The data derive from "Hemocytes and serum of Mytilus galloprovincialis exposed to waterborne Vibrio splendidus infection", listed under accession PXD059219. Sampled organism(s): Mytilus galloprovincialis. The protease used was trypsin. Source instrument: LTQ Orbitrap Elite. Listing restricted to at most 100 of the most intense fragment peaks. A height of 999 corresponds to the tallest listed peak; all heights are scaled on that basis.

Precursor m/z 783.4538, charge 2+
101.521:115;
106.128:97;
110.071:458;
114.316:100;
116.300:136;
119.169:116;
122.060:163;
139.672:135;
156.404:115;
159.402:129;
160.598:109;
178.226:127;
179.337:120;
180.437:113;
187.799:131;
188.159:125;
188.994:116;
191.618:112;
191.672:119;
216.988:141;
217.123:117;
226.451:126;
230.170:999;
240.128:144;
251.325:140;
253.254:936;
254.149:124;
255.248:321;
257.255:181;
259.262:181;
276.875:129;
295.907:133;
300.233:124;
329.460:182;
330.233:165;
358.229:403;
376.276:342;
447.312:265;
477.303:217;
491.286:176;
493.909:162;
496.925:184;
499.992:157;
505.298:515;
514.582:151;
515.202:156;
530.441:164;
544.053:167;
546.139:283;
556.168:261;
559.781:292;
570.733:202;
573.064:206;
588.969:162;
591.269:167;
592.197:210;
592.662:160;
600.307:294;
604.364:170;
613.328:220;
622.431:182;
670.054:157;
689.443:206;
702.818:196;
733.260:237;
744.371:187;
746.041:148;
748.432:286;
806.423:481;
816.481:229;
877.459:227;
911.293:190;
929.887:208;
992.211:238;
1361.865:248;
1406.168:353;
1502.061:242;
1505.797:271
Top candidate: [TMT6plex]-QFVSDAIEAK[TMT6plex], probability 0.99
Modifications: a TMT 6/10/11-plex tag on the N-terminus and a TMT 6/10/11-plex tag on K10 | Elemental formula: C65[13C]8H118N14[15N]2O21 | Precursor error: +4.1 ppm | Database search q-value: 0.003
Fragment annotation:
ion	m/z
tag ion	230.170
b2	505.298
b5	806.423
b1	358.229
y1	376.276
y2	447.312
b6	877.459
a2	477.303
y4	689.443
b3	604.364
a1	330.233